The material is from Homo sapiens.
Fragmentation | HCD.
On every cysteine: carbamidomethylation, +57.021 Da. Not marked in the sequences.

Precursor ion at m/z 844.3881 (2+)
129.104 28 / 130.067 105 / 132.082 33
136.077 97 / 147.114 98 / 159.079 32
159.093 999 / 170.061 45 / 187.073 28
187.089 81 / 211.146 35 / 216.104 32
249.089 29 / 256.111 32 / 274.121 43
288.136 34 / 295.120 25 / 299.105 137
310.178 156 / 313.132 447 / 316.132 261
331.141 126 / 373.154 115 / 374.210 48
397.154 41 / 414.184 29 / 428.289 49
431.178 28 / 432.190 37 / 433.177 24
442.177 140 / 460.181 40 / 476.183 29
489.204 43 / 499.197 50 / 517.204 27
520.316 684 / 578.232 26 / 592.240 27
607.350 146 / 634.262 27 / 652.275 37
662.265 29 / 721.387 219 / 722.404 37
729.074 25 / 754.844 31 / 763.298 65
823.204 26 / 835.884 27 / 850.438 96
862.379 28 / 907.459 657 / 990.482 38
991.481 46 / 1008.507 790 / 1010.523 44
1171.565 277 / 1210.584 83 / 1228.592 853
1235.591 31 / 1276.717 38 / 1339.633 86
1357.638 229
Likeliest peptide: GSWEGYTGENSPLYK (99%)
Molecular formula: C76H106N18O26; Theoretical neutral mass: 1686.7526 Da; Explained intensity: 85%; Backbone bonds with an ion: 11 of 14; Protein match: Acidic mammalian chitinase (CHIA, Q9BZP6); Location: 216-230; Measured neutral mass: 1686.762 Da; Residues the ladder does not order: G1-W3, P12-L13
What each peak is: [(129.104, "y1-H2O"), (136.077, "Y immonium"), (147.114, "y1"), (159.079, "int. TG"), (159.093, "W immonium"), (187.073, "int. EG"), (211.146, "int. PL"), (256.111, "int. SW-H2O"), (274.121, "int. SW"), (288.136, "int. WE-CO"), (310.178, "y2"), (313.132, "b3-H2O"), (316.132, "int. WE"), (331.141, "b3"), (373.154, "int. WEG"), (374.210, "int. PLY"), (432.190, "a4"), (442.177, "b4-H2O"), (460.181, "b4"), (499.197, "b5-H2O"), (517.204, "b5"), (520.316, "y4"), (607.350, "y5"), (662.265, "b6-H2O"), (721.387, "y6"), (835.884, "p-NH3++"), (850.438, "y7"), (907.459, "y8"), (991.481, "y9-NH3"), (1008.507, "y9"), (1171.565, "y10"), (1210.584, "y11-H2O"), (1228.592, "y11"), (1339.633, "y12-H2O"), (1357.638, "y12")]